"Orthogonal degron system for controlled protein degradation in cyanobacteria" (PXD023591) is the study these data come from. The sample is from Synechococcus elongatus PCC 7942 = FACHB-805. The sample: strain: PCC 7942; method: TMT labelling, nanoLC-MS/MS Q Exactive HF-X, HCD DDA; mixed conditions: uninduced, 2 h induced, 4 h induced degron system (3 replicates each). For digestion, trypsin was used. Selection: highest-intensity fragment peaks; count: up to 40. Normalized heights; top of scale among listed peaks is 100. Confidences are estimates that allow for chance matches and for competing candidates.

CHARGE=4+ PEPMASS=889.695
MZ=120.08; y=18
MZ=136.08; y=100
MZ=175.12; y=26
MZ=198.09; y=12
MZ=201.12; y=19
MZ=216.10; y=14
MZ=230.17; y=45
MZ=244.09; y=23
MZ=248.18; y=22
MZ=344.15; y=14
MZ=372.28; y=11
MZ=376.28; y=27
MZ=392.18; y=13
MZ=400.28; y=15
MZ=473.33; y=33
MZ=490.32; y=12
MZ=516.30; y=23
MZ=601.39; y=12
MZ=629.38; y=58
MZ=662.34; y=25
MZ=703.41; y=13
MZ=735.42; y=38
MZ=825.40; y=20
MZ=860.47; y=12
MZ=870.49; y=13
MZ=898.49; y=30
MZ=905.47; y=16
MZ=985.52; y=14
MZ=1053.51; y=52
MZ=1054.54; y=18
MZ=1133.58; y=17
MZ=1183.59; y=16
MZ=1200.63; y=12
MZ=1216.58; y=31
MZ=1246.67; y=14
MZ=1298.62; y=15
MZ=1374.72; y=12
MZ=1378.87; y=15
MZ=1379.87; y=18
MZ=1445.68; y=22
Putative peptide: [TMT6plex]-FLTSGYSQSLDDLVNGAIFDEGHNEMVLVR (confidence 0.90)
PTMs: a TMT 6/10/11-plex tag on the N-terminus | Matched intensity: 43% | Bond coverage: 10 of 29 | Protein match: GTP cyclohydrolase 1 (folE, Q54769) | Protein positions: 61-90 | Organism: Synechococcus elongatus
Explained peaks: immonium F = 120.08; immonium Y = 136.08; y1 = 175.12; intact tag = 230.17; internal LDD = 344.15; b2 = 490.32; b5 = 735.42; y7 = 860.47; a6 = 870.49; b6 = 898.49; b7 = 985.52; y9 = 1054.54; y10 = 1183.59; y11 = 1298.62; y12 = 1445.68
Another precursor seems to contribute: [TMT6plex]-EM[Oxidation]GVYLDYISSGLS [z=2] - b4 = 662.34; b5 = 825.40; b7 = 1053.51; b8 = 1216.58